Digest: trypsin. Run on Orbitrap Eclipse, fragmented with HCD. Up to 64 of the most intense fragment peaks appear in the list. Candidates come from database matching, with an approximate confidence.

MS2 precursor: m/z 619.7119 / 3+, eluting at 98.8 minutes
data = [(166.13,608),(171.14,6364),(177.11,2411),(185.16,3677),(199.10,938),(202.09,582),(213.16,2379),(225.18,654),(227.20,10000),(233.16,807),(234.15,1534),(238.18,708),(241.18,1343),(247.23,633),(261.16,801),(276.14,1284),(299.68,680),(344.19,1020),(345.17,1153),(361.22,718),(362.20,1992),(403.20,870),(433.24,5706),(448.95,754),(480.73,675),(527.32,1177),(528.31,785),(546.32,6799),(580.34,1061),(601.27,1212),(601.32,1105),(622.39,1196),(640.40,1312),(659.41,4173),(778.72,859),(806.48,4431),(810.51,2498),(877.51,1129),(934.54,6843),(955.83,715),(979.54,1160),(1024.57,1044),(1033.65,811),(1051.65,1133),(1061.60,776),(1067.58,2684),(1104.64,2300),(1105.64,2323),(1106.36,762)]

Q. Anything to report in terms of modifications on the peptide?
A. No modification to report.

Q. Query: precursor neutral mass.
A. M = (m/z − 1.00728) × 3 = 1856.114 Da.

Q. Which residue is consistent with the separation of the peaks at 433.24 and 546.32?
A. The difference is 113.08, which corresponds to leucine or isoleucine (L/I), residue mass 113.08.

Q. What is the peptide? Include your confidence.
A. LVSGLGLLGIGAFLLAQSK (confident)

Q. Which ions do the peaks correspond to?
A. a2 (185.16) | b2 (213.16) | int(FL-CO) (233.16) | y2 (234.15) | int(FL) (261.16) | int(GAF) (276.14) | y3-H2O (344.19) | y3-NH3 (345.17) | y3 (362.20) | y4 (433.24) | b6 (527.32) | y5-H2O (528.31) | y5 (546.32) | b7-H2O (622.39) | b7 (640.40) | y6 (659.41) | y7 (806.48) | b9 (810.51) | y8 (877.51) | y9 (934.54) | b12-H2O (1033.65) | b12 (1051.65) | y11 (1104.64) | y11 iso1 (1105.64)